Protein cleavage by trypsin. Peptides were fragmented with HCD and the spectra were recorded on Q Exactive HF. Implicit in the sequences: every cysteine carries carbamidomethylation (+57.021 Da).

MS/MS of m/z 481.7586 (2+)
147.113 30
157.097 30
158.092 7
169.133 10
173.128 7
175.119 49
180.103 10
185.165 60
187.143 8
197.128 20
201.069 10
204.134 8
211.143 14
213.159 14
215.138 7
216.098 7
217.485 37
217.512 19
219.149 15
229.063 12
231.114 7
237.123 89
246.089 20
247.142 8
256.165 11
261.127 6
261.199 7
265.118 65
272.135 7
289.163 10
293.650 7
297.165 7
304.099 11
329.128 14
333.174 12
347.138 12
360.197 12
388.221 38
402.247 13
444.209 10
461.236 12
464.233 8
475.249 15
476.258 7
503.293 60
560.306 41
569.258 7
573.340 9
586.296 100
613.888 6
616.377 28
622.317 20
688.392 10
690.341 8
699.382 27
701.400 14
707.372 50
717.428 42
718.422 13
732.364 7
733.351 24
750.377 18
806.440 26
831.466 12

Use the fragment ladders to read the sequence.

Precursor record: m/z 481.7586 | charge 2+ | neutral mass 961.503 Da.

The y series goes from the C-terminus, and its starting value is water plus a proton (19.018):
y1 175.119: +156.101 = R
y2 289.163: +114.044 = N
y3 402.247: +113.084 = L/I
y4 503.293: +101.046 = T
y5 616.377: +113.084 = L/I
y6 717.428: +101.051 = T
y7 831.466: +114.038 = N
Interval from the last y ion to the full peptide (MH+): 131.04 = M

b ions in order from the N-terminus, measured from a proton (1.007):
b2 246.089: +245.082 = perhaps M + N (order unknown)
b3 347.138: +101.049 = T

The match is the peptide MNTLTLNR. Its calculated mass is 961.502 Da. The masses do not tell L from I, so that choice is not read from the ladders.

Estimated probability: 99%
Peak labels: y4 503.29 | y1 175.12 | y6 717.43 | y5 616.38 | b2 246.09 | b3-18 329.13 | y3 402.25 | b2-17 229.06 | y7 831.47 | b3 347.14 | y2 289.16 | y1-17 158.09 | y2-17 272.14
Another precursor seems to contribute: LVQFSPSGK, charge 2, m/z 481.77; its peaks: y1 147.11 | y2 204.13 | b2 213.16 | y4 388.22 | y5 475.25 | y6 622.32 | y7 750.38